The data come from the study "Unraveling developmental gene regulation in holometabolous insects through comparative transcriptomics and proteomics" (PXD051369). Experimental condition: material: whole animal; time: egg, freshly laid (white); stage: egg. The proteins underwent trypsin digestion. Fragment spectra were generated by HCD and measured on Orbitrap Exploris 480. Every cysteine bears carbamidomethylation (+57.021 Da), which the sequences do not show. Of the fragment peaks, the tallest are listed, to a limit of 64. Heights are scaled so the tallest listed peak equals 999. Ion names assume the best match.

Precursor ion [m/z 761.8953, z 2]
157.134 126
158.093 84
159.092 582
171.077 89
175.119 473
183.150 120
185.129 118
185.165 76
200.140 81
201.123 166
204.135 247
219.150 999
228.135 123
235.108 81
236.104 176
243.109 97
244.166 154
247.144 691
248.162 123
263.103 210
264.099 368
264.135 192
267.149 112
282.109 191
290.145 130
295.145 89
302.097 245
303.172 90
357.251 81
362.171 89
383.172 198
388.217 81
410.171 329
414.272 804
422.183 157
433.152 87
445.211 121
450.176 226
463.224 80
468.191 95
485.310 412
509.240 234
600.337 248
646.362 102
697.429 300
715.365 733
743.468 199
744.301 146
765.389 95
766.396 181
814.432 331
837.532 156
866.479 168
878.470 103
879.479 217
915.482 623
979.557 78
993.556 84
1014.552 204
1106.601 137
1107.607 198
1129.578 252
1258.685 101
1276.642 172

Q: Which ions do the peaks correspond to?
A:
204.135,y2 +GK
414.272,y4 +PL
485.310,y5 +A
600.337,y6 +D
715.365,y7 +D
814.432,y8 +V
915.482,y9 +T
1014.552,y10 +V
1129.578,y11 +D
1276.642,y12 +F
247.144,b2 +VF
509.240,b4 +FD
219.150,a2
201.123,int VT
235.108,int FD-CO
263.103,int FD
267.149,int FF-CO
295.145,int FF
302.097,int DDA
362.171,int FDV
410.171,int FFD

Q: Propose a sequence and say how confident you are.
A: VFFDVTVDDAPLGK
Conf.: very high, 99%